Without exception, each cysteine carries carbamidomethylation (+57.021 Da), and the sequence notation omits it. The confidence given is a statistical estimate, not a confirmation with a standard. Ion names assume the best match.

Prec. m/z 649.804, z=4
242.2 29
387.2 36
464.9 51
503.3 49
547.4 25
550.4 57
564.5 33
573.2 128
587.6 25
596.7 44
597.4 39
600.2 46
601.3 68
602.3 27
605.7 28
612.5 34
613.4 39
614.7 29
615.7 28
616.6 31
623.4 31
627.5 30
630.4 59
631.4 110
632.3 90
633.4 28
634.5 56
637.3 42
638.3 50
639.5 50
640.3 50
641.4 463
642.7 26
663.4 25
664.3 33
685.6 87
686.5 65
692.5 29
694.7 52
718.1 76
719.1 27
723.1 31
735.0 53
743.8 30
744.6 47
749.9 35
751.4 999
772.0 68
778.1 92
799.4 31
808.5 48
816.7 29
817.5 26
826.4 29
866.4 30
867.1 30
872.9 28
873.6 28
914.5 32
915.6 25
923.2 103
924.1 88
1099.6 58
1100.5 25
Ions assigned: 663.4: y6+ | 573.2: y10++ | 630.4: y11++ | 808.5: y14++ | 872.9: y15++ | 923.2: y16++ | 751.4: b6+
Possible peptides:
1) QHEEKVTEEVQDTDHQVWSGSK - very strong, 99%
Chemical formula: C109H166N32O42
Theoretical neutral mass: 2595.1837 Da
Share of listed intensity explained: 32%
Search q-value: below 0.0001

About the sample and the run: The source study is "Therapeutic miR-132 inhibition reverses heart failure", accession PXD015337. The sample was taken from Rattus norvegicus. Membrane protein extraction (Mem-PER kit), urea/thiourea denaturation, DTT/iodoacetamide, acetone precipitation, trypsin digestion, C18 cleanup; nanoLC 2 h gradient, Orbitrap Fusion Lumos, CID MS2 in ion trap; each sample injected twice. Sample conditions: material: neonatal rat cardiomyocytes, membrane protein fraction. Peptides were produced with trypsin as the protease. Instrument = Orbitrap Fusion Lumos. Fragments were measured at unit resolution, so match them within 0.5 m/z.